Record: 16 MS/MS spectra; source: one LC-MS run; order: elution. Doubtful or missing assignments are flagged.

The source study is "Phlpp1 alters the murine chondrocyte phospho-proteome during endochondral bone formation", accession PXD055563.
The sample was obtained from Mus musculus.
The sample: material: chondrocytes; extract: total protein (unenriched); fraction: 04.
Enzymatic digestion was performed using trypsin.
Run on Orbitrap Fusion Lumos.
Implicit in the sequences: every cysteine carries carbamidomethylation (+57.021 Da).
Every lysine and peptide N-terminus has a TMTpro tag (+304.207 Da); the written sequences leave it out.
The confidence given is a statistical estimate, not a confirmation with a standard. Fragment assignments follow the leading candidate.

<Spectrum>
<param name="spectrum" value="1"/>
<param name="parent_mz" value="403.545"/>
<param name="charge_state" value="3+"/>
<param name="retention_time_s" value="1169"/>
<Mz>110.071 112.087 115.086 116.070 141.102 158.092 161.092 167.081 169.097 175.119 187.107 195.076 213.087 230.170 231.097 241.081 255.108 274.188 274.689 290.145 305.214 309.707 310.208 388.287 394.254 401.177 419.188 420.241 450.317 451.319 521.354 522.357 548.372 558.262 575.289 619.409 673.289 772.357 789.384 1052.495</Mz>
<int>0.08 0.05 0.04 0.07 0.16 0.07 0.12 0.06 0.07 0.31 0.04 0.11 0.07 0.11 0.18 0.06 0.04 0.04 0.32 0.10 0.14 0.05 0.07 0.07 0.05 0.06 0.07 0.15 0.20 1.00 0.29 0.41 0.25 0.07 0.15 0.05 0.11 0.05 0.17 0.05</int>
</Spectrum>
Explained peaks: none
Putative peptide: no reliable match

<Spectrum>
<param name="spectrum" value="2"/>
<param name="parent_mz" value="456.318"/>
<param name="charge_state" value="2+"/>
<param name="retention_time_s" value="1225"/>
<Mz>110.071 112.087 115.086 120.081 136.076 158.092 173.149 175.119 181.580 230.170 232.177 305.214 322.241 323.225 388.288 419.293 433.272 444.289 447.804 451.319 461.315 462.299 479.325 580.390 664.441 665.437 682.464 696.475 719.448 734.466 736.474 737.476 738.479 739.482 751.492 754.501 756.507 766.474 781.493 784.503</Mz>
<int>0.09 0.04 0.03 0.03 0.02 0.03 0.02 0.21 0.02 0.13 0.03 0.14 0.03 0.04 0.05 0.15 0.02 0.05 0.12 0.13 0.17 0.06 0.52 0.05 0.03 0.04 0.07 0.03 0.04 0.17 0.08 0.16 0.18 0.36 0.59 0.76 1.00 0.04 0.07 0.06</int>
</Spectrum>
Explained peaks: none
Putative peptide: unidentified

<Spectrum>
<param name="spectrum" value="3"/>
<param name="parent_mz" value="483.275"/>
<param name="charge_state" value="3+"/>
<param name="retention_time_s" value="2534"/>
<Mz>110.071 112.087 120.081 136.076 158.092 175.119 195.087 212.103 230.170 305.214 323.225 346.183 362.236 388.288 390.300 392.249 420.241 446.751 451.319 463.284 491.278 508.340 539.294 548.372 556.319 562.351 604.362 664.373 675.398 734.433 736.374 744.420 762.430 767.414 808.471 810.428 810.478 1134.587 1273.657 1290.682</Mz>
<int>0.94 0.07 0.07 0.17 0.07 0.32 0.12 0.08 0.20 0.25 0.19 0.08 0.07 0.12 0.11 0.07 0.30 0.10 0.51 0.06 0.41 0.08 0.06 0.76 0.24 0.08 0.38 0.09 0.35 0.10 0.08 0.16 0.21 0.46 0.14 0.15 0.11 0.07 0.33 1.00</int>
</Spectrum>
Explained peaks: 175.119 y1 +R; 346.183 y3 +GN; 556.319 y5 +PL; 767.414 y7 +PN; 362.236 b1 +G; 446.751 b5^2; 158.092 y1-NH3; 539.294 y5-NH3; 664.373 b3-NH3; 112.087 imm(R-NH3); 136.076 imm(Y); 305.214 whole tag
Putative peptide: GYRPNPLGNR
Probability: 99%

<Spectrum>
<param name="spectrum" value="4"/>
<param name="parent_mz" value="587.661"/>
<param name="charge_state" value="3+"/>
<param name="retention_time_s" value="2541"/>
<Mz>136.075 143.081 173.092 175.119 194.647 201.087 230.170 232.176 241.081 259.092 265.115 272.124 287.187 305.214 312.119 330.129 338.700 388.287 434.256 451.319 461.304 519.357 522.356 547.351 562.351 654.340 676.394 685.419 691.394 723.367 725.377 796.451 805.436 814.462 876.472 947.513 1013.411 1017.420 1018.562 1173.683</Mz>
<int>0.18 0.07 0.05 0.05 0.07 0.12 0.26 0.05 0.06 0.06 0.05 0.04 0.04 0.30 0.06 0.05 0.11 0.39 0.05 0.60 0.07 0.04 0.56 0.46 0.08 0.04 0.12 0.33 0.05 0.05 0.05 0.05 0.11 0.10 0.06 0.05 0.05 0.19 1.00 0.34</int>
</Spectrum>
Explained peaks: none
Putative peptide: unidentified

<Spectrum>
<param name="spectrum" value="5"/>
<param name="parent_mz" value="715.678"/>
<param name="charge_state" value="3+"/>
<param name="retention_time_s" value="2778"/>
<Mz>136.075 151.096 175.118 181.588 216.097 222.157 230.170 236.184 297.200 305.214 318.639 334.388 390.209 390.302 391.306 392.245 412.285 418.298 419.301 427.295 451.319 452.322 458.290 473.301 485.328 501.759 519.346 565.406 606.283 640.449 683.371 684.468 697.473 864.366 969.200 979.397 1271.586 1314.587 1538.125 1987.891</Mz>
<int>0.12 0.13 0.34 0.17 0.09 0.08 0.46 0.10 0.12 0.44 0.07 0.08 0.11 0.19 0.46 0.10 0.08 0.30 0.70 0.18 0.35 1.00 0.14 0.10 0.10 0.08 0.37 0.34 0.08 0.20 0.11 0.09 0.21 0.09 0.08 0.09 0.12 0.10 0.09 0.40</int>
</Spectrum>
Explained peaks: 175.118 y1 +R; 390.209 y3 +SQ; 606.283 y5 +SE; 864.366 y7 +EE; 979.397 y8 +D; 392.245 b1 +S; 683.371 b3 +YQ; 1314.587 y11-NH3; 136.075 imm(Y); 305.214 whole tag
Putative peptide: SYQMPVRDEESESQR
Probability: 90%

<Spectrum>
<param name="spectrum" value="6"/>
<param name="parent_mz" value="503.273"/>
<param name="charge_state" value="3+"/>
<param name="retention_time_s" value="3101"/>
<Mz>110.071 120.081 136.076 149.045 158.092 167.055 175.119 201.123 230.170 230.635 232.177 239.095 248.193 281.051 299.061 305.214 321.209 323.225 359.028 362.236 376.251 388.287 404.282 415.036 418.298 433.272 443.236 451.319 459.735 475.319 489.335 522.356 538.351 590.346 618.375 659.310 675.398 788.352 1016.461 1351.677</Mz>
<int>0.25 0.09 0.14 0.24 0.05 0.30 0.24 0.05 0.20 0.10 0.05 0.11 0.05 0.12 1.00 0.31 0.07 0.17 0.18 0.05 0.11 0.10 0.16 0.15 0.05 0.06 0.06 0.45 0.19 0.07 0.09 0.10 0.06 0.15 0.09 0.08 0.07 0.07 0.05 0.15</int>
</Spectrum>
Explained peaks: 175.119 y1 +R; 230.635 y3^2 +RE; 459.735 y7^2; 362.236 b1 +G; 475.319 b2 +L; 590.346 b3 +D; 158.092 y1-NH3; 443.236 y3-NH3; 659.310 y5-NH3; 788.352 y6-NH3; 1016.461 y8-NH3; 305.214 whole tag
Putative peptide: GLDLETDRER
Probability: 99%

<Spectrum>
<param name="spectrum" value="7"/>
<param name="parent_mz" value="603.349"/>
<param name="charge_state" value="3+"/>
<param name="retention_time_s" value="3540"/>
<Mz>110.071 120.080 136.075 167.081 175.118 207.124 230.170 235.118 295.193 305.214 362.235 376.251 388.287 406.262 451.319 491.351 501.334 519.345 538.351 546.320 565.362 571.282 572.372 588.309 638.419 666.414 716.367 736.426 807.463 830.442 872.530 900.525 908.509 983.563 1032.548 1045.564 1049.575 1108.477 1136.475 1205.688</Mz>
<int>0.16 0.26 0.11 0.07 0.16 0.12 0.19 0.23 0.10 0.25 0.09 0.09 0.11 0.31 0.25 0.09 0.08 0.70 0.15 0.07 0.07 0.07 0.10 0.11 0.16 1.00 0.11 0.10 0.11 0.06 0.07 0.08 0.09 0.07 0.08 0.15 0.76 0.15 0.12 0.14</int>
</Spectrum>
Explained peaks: 451.319 y1 +K; 565.362 y2 +N; 736.426 y4 +GN; 807.463 y5 +A; 908.509 y6 +T; 1045.564 y7 +H; 406.262 b1 +T; 519.345 b2 +I; 666.414 b3 +F; 900.525 b5 +PH; 501.334 b2-H2O; 983.563 b6-H2O; 491.351 a2; 638.419 a3; 872.530 a5; 207.124 internal-PH-CO; 235.118 internal-PH; 110.071 imm(H); 120.080 imm(F); 305.214 whole tag
Putative peptide: TIFPHTAGNNK
Probability: 99%

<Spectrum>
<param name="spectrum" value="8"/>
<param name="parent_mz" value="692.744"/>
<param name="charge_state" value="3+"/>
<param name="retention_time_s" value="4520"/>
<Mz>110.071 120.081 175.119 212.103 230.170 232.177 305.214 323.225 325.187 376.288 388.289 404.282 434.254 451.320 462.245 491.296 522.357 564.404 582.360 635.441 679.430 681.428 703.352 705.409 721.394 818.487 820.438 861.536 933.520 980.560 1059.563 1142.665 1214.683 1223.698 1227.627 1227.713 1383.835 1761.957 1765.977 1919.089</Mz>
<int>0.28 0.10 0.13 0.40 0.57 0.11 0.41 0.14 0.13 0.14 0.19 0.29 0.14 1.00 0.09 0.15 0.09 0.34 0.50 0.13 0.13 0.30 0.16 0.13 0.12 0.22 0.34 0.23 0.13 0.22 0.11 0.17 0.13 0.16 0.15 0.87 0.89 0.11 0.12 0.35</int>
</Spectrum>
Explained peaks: 451.320 y1 +K; 564.404 y2 +L; 635.441 y3 +A; 861.536 y5 +PE; 434.254 b1 +E; 491.296 b3^2 +KD; 721.394 b7^2; 120.081 imm(F); 305.214 whole tag
Putative peptide: EKDFSPEALK
Probability: 99%

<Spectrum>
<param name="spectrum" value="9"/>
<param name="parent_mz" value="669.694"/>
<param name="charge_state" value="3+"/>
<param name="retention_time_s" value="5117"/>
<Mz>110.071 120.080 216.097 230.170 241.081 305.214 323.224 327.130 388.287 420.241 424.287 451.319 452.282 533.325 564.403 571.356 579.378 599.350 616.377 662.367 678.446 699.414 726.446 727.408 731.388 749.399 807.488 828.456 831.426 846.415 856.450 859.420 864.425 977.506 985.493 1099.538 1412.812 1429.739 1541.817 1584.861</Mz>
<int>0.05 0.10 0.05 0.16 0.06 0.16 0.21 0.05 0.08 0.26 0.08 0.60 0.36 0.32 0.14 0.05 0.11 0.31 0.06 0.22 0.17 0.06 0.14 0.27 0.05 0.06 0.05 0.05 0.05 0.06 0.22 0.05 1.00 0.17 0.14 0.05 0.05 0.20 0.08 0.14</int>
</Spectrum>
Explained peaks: 451.319 y1 +K; 564.403 y2 +L; 678.446 y3 +N; 807.488 y4 +E; 452.282 b1 +F; 599.350 b2 +F; 727.408 b3 +Q; 856.450 b4 +E; 985.493 b5 +E; 1099.538 b6 +N; 424.287 a1; 571.356 a2; 699.414 a3; 828.456 a4; 216.097 internal-NT; 120.080 imm(F); 305.214 whole tag
Putative peptide: FFQEENTENLK
Probability: 99%

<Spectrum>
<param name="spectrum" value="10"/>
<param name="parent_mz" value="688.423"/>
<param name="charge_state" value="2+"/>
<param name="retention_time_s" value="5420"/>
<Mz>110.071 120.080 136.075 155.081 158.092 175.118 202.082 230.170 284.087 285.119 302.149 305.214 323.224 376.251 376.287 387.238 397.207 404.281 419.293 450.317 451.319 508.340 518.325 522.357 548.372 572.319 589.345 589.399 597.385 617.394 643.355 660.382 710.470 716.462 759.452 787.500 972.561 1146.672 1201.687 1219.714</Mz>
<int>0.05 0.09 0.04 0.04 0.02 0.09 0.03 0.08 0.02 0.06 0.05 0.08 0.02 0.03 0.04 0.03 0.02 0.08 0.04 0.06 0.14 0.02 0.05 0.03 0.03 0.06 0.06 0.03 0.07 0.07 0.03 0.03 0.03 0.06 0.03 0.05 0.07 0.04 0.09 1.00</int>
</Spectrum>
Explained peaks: 175.118 y1 +R; 589.345 y5; 660.382 y6 +A; 759.452 y7 +V; 972.561 y9 +NV; 404.281 b1 +V; 518.325 b2 +N; 617.394 b3 +V; 716.462 b4 +V; 787.500 b5 +A; 158.092 y1-NH3; 572.319 y5-NH3; 643.355 y6-NH3; 376.287 a1; 589.399 a3; 302.149 internal-PGF; 120.080 imm(F); 305.214 whole tag
Putative peptide: VNVVAPGFIR
Probability: 99%

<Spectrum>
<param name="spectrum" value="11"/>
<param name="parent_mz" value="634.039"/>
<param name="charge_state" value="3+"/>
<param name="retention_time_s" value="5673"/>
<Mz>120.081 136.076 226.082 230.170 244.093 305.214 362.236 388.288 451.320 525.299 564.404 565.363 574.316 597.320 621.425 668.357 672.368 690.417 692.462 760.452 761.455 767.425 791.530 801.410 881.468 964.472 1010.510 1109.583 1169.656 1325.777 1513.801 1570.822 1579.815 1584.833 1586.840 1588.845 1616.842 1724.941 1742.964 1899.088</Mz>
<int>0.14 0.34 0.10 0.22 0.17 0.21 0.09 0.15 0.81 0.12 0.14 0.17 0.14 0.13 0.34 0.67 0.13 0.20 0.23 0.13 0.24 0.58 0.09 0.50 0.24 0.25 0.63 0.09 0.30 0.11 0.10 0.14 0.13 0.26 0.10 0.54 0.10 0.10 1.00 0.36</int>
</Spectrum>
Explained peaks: 451.320 y1 +K; 564.404 y2 +I; 621.425 y3 +G; 692.462 y4 +A; 791.530 y5 +V; 597.320 b2 +EY; 668.357 b3 +A; 767.425 b4 +V; 881.468 b5 +N; 1010.510 b6 +E; 1109.583 b7 +V; 226.082 internal-NE-H2O; 244.093 internal-NE; 136.076 imm(Y); 305.214 whole tag
Putative peptide: EYAVNEVVAGIK
Probability: 99%

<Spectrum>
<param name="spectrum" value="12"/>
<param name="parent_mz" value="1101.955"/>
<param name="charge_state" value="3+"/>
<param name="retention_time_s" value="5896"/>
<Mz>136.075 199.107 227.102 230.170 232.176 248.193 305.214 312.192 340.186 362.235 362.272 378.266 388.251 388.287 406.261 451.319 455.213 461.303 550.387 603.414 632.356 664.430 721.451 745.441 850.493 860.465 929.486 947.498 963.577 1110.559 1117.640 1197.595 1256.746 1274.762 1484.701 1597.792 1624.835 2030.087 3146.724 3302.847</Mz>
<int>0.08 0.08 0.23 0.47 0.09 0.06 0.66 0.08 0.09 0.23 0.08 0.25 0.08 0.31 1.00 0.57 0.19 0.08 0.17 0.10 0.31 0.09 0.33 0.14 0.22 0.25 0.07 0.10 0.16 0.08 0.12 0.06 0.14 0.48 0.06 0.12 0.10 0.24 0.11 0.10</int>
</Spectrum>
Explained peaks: 451.319 y1 +K; 550.387 y2 +V; 664.430 y3 +N; 721.451 y4 +G; 850.493 y5 +E; 963.577 y6 +L; 1274.762 y9 +PTL; 406.261 b1 +T; 632.356 b3 +PE; 745.441 b4 +I; 860.465 b5 +D; 947.498 b6 +S; 1110.559 b7 +Y; 1197.595 b8 +S; 1484.701 b11 +TEG; 1597.792 b12 +L; 2030.087 b13 +K; 1256.746 y9-H2O; 929.486 b6-H2O; 378.266 a1; 199.107 internal-PT; 227.102 internal-PE; 312.192 internal-PTL; 340.186 internal-PEI; 455.213 internal-PEID; 603.414 internal-GLK; 136.075 imm(Y); 305.214 whole tag
Putative peptide: TPEIDSYSTEGLKPTLLEGNVK
Probability: 99%

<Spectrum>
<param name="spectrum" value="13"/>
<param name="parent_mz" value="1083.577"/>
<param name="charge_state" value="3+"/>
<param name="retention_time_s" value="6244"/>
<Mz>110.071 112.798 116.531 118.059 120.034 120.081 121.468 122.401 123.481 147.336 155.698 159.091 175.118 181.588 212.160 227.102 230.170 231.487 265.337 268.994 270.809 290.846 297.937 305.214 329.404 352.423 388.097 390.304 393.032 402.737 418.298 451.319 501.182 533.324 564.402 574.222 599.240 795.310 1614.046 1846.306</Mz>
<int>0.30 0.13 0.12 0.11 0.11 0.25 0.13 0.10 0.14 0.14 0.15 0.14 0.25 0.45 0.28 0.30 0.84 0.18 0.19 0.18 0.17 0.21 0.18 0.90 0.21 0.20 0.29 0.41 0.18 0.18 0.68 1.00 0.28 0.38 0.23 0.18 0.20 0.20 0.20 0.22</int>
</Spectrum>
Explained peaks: none
Putative peptide: no peptide assigned

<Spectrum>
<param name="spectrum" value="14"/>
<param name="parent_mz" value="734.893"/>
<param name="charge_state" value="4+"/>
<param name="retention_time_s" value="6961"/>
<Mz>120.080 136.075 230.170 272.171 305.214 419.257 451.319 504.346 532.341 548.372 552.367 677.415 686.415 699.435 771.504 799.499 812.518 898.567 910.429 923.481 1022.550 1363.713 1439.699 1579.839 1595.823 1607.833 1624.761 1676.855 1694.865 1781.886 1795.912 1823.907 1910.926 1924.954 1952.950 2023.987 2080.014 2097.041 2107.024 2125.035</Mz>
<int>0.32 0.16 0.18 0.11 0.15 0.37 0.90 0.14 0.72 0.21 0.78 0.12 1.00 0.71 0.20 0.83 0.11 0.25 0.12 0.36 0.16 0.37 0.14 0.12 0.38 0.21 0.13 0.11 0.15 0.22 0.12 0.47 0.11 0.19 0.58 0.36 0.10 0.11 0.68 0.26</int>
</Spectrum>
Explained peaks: none
Putative peptide: unidentified

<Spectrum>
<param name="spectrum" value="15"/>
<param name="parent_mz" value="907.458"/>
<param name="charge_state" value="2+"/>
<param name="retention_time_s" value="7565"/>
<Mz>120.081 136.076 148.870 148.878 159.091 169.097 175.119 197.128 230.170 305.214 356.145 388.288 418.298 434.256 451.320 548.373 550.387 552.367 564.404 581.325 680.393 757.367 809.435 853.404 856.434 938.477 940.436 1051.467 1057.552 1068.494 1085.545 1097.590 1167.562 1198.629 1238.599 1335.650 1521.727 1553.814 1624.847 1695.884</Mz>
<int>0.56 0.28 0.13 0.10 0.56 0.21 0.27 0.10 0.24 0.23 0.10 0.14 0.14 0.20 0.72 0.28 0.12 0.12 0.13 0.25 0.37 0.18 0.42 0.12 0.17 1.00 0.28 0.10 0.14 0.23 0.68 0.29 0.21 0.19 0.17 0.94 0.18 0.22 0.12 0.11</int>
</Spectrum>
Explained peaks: none
Putative peptide: no peptide assigned

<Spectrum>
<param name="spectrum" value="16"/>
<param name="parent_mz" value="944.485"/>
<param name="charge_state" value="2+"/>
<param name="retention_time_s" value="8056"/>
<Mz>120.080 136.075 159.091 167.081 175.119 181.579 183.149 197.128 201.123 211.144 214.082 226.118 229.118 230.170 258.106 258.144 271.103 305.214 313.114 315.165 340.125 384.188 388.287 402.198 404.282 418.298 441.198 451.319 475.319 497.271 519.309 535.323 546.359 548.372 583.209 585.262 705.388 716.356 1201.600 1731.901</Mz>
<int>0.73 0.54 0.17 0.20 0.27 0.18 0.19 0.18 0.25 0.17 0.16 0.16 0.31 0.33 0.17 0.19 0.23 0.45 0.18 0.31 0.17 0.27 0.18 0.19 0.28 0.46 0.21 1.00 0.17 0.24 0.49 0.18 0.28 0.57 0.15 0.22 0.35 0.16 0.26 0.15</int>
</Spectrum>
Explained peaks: none
Putative peptide: not identified